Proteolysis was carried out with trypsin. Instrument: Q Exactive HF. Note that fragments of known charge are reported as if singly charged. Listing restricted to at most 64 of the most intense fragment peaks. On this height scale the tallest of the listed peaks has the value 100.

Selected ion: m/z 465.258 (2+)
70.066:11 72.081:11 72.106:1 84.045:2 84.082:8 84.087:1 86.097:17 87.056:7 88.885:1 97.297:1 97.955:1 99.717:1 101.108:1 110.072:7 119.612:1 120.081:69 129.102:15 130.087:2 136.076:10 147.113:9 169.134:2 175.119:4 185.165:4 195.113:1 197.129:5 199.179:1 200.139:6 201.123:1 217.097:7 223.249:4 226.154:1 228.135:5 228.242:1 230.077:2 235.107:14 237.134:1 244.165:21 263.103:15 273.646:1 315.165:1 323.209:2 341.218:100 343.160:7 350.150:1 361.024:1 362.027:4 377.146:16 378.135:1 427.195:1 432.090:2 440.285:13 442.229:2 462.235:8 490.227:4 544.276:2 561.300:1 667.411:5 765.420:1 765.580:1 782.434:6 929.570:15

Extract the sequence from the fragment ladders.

A precursor at m/z 465.258 with charge 2+ means a neutral mass of 928.501 Da.

Here is the y series, read from the C-terminus and starting from water plus a proton (19.018):
y1 147.113: +128.095 = K
y2 244.165: +97.052 = P
y3 341.218: +97.053 = P
y4 440.285: +99.067 = V
y6 667.411: +227.126 = a gap that fits A + R, or L/I + N, or Q + V (order open)
y7 782.434: +115.023 = D
The whole peptide (MH+) lies 147.07 above the last y ion, matching F

b ladder from the N-terminus, baseline proton = 1.007:
b2 263.103: +262.096 = a gap that fits D + F, or M + M (order open)
b3 377.146: +114.043 = N
b4 490.227: +113.081 = L/I

Calculated mass 928.502 Da; matched peptide FDNIVPPK. The masses do not tell L from I, so that choice is not read from the ladders.

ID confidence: 0.99
Assigned peaks: 341.22 [y3], 120.08 [immonium F], 244.17 [y2], 86.10 [immonium L/I], 377.15 [b3], 263.10 [b2], 129.10 [y1-H2O], 235.11 [a2], 440.29 [y4], 70.07 [immonium P], 72.08 [immonium V], 147.11 [y1], 462.24 [a4], 84.08 [immonium K-NH3], 343.16 [int DNI], 87.06 [immonium N], 200.14 [int NI-CO], 782.43 [y7], 228.14 [int NI], 667.41 [y6], 197.13 [int VP], 490.23 [b4], 323.21 [y3-H2O], 130.09 [y1-NH3], 230.08 [int DN], 169.13 [int VP-CO], 442.23 [int DNIV], 195.11 [int PP], 765.42 [y7-NH3], 226.15 [y2-H2O], 101.11 [immonium K]